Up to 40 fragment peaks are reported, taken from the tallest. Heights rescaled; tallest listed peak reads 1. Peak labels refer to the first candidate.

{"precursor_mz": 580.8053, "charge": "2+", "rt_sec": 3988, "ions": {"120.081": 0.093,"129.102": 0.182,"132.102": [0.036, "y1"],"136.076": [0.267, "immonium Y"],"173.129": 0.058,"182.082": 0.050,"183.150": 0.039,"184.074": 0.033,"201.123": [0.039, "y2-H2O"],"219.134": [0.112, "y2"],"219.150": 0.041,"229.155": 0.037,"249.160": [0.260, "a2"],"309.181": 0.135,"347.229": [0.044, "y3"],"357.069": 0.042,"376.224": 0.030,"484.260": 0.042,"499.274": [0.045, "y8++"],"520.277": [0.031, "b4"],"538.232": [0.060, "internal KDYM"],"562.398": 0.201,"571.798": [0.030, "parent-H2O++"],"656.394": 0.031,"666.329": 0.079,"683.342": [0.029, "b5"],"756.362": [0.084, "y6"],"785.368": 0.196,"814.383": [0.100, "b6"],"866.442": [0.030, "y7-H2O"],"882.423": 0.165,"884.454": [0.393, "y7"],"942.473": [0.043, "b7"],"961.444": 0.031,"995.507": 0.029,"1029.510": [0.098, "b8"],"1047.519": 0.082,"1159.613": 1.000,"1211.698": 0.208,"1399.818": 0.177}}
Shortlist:
#1 YIKDYMKSI (confidence 0.99)
Chemical formula: C54H85N11O15S
Monoisotopic mass: 1159.5947 Da
Precursor mass error: +1.1 ppm
Share of listed intensity explained: 36%
Cleavages seen: 8 of 8
Residues whose order the peaks leave open: none

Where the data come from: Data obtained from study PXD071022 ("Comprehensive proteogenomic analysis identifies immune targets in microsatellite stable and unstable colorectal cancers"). organism=Homo sapiens. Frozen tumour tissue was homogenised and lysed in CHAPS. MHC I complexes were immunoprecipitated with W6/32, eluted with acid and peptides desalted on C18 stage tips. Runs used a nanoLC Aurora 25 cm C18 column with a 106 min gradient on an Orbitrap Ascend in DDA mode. The sample: material: primary tumor tissue (colon); clinical group: colorectal adenocarcinoma; extract: HLA class I peptides (W6/32 immunoprecipitation). The peptides under study were measured in the absence of a protease digestion step. Instrument used: Orbitrap Ascend.